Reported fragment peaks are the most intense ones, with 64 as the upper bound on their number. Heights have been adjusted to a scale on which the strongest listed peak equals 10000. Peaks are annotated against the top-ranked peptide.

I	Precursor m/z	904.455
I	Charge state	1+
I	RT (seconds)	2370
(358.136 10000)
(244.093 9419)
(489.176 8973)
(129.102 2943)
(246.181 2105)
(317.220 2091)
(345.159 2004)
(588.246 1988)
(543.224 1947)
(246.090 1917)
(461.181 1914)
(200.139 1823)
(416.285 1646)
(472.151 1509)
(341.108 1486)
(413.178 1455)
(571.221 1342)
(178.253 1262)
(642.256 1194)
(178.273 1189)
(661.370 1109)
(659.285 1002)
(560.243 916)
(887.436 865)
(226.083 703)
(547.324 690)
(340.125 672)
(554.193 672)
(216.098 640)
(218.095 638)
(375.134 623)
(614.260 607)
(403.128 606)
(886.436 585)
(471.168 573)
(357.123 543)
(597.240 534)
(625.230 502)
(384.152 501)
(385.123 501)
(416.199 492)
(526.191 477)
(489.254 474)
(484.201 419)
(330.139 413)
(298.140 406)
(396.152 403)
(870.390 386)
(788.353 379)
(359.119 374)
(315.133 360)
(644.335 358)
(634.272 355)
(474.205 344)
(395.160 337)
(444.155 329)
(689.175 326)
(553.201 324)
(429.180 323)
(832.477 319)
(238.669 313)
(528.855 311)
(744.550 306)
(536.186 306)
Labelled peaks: y2 at 246.181, y3 at 317.220, y4 at 416.285, y5 at 547.324, y6 at 661.370, b2 at 244.093, b3 at 358.136, b4 at 489.176, b5 at 588.246, b6 at 659.285, b4-18 at 471.168, b4-17 at 472.151, b5-17 at 571.221, b6-17 at 642.256, a2 at 216.098, a3 at 330.139, a4 at 461.181, p-17 at 887.436, internal AK at 200.139, internal NM-28 at 218.095, internal NM at 246.090, internal NMV at 345.159, internal ENM-18 at 357.123, internal ENM at 375.134, internal NMVA at 416.199, internal ENMV at 474.205
Peptide call: NENMVAKV (confident)
Formula: C37H65N11O13S
Theoretical neutral mass: 903.4484 Da
Matched intensity: 69%
Source protein: Large ribosomal subunit protein uL1 (RPL10A, P62906)
Residues: 141-148
Protein's organism: Homo sapiens

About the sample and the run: The sample was obtained from Homo sapiens. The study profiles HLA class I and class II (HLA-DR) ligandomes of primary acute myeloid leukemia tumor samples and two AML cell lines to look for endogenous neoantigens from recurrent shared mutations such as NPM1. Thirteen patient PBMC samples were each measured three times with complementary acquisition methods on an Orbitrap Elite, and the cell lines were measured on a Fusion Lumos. Recorded for this sample: clinical group: acute myeloid leukemia; extract: HLA-bound peptides (immunoprecipitation). There was no protease digestion in this experiment. The fragments were produced by HCD.